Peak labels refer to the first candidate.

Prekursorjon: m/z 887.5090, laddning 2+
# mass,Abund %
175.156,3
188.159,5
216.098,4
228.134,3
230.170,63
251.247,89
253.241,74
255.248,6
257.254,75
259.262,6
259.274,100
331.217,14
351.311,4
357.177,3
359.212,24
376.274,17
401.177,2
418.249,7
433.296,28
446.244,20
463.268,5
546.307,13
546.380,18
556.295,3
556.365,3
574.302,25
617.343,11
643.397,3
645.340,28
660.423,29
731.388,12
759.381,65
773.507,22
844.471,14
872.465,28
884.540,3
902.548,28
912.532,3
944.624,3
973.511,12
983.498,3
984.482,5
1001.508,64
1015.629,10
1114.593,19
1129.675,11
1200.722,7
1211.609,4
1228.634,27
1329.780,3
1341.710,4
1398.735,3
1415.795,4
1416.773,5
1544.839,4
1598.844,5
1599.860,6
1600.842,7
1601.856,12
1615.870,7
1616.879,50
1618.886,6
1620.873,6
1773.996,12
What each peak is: 376.274 y1; 433.296 y2; 546.380 y3; 660.423 y4; 773.507 y5; 902.548 y6; 1015.629 y7; 1129.675 y8; 1200.722 y9; 1415.795 y11; 359.212 b1; 446.244 b2; 574.302 b3; 645.340 b4; 759.381 b5; 872.465 b6; 1001.508 b7; 1114.593 b8; 1228.634 b9; 1341.710 b10; 1398.735 b11; 643.397 y4-NH3; 884.540 y6-H2O; 556.295 b3-H2O; 983.498 b7-H2O; 984.482 b7-NH3; 1211.609 b9-NH3; 331.217 a1; 418.249 a2; 546.307 a3; 617.343 a4; 731.388 a5; 844.471 a6; 973.511 a7; 1773.996 precursor; 216.098 internal SQ; 228.134 internal NI; 357.177 internal NIE; 401.177 internal SQAN; 230.170 whole tag
Shortlist:
* [TMT6plex]-ESQANIEINLGK[TMT6plex]: almost certain, 99%
Calculated mass: 1773.0038 Da | Mass error: -0.2 ppm | Matched intensity: 58% | Bonds covered: 11 of 11 | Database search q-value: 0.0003 | Residues the ladder does not order: none

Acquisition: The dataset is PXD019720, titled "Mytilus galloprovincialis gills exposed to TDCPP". Sampled organism(s): Mytilus galloprovincialis. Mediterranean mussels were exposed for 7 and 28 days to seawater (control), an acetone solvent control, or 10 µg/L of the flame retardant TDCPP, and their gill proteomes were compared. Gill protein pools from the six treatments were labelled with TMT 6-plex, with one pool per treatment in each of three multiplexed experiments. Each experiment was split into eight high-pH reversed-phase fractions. The sample: run type: fraction series; material: gills; mixed conditions: control, solvent control (acetone) and TDCPP 10 µg/L at 7 and 28 days; extract: high pH reversed-phase peptide fraction; fraction: fraction 4. The proteins had been digested by trypsin. The instrument was LTQ Orbitrap Elite.